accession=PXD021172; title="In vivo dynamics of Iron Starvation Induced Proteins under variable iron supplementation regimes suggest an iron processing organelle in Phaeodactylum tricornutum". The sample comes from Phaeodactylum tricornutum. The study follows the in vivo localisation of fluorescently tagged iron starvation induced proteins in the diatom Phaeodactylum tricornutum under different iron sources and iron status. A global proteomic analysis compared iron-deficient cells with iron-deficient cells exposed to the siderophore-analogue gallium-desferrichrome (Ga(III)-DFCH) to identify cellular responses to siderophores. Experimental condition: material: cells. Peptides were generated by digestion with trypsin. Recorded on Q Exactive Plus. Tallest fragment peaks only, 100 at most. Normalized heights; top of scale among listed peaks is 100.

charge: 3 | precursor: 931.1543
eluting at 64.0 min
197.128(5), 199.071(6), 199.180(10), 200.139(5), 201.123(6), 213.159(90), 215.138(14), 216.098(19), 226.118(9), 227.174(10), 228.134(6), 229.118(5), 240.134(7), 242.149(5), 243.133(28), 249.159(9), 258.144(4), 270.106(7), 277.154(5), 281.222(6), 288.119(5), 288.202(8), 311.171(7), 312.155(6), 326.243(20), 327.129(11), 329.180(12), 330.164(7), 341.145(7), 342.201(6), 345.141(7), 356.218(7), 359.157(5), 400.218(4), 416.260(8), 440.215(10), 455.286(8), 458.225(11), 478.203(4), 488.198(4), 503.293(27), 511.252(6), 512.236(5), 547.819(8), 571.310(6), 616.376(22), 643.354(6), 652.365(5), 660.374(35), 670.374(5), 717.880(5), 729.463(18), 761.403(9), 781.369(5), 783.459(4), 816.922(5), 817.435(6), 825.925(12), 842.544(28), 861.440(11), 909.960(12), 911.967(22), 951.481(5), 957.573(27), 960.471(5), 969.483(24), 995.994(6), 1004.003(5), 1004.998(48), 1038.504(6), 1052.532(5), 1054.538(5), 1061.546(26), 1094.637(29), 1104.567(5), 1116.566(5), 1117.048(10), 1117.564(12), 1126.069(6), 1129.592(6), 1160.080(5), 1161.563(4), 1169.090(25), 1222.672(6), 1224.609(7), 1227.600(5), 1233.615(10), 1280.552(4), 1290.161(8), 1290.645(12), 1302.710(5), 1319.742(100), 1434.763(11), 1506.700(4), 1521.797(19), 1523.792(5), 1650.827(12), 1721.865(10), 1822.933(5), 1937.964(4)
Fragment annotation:
* 288.202 = y2
* 416.260 = y3
* 503.293 = y4
* 616.376 = y5
* 729.463 = y6
* 842.544 = y7
* 957.573 = y8
* 1094.637 = y9
* 547.819 = y9++
* 1319.742 = y11
* 660.374 = y11++
* 1434.763 = y12
* 717.880 = y12++
* 1521.797 = y13
* 761.403 = y13++
* 1650.827 = y14
* 825.925 = y14++
* 1721.865 = y15
* 861.440 = y15++
* 1822.933 = y16
* 911.967 = y16++
* 1937.964 = y17
* 969.483 = y17++
* 1004.998 = y18++
* 1061.546 = y19++
* 1169.090 = y21++
* 1233.615 = y22++
* 1290.161 = y23++
* 213.159 = b2
* 326.243 = b3
* 455.286 = b4
* 670.374 = b6
* 783.459 = b7
* 1302.710 = y11-NH3
* 816.922 = y14-H2O++
* 960.471 = y17-H2O++
* 995.994 = y18-H2O++
* 1052.532 = y19-H2O++
* 1116.566 = y20-H2O++
* 1117.048 = y20-NH3++
* 1160.080 = y21-H2O++
* 1224.609 = y22-H2O++
* 652.365 = b6-H2O
* 199.180 = int(LL-CO)
* 201.123 = int(LS)
* 215.138 = int(LE-CO)
* 216.098 = int(SQ)
* 226.118 = int(PQ)
* 227.174 = int(LL)
* 229.118 = int(DL)
* 242.149 = int(QL)
* 243.133 = int(LE)
* 270.106 = int(ADT-H2O)
* 288.119 = int(ADT)
* 311.171 = int(SQL-H2O)
* 312.155 = int(LES-H2O)
* 327.129 = int(ESQ-H2O)
* 329.180 = int(SQL)
* 330.164 = int(LES)
* 341.145 = int(DPQ)
* 342.201 = int(DLL)
* 345.141 = int(ESQ)
* 356.218 = int(LLE)
* 359.157 = int(ADTA)
* 400.218 = int(SQLA)
* 458.225 = int(LESQ)
* 478.203 = int(DPQH)
Top candidate: VLLESQLADTAESDPQHDLLLSQIR
Certainty: near certain, 99%
Explained intensity: 82% | Bond coverage: 20 of 24 | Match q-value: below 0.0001 | Organism: Phaeodactylum tricornutum | Neutral mass: 2790.441 Da